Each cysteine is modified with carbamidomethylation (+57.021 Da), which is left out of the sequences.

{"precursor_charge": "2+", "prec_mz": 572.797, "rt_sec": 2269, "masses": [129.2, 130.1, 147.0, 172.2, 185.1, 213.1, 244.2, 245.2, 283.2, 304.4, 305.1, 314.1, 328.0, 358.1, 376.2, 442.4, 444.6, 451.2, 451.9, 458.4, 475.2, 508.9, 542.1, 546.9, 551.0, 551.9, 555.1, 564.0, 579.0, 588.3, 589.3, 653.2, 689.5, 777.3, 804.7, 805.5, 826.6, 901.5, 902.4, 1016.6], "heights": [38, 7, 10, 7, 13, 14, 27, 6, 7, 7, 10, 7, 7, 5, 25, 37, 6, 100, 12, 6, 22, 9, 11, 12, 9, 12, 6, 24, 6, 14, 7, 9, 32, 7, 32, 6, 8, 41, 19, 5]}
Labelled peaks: y_1+ +K 147.0 | y_3+ +SA 305.1 | y_4+ +A 376.2 | y_5+ +V 475.2 | y_6+ +L 588.3 | y_7+ +T 689.5 | y_8+ +D 804.7 | y_9+ +P 901.5 | y_9++ 451.2 | y_10+ +D 1016.6 | y_10++ 508.9 | b_3+ +GAD 244.2 | y_4-H2O+ 358.1 | y_5-NH3+ 458.4 | y_9-H2O++ 442.4 | b_2+ or y_1-H2O+ 129.2 | p-H2O++ 564.0 | y_8+ isotope 805.5 | y_9+ isotope 902.4
ID: GADPDTLVASAK [secure, 99%]
Modified residues: none | Molecular formula: C48H81N13O19 | Calculated mass: 1143.5772 Da | Explained intensity: 72% | Cleavages seen: 9 of 11 | Species: Methylorubrum extorquens | Neutral mass: 1143.579 Da | Order not fixed by the main ion series: G1-A2, S10-A11

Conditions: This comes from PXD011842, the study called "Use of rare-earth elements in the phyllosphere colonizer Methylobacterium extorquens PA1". The sample was sourced from Methylorubrum extorquens PA1. Recorded for this sample: strain: PA1; material: bacterial cells; setting: in planta (Arabidopsis thaliana phyllosphere). The protease here was trypsin. MS2 spectra: HCD, acquired on Orbitrap Fusion. Low-resolution MS/MS; allow 0.5 m/z on fragment masses.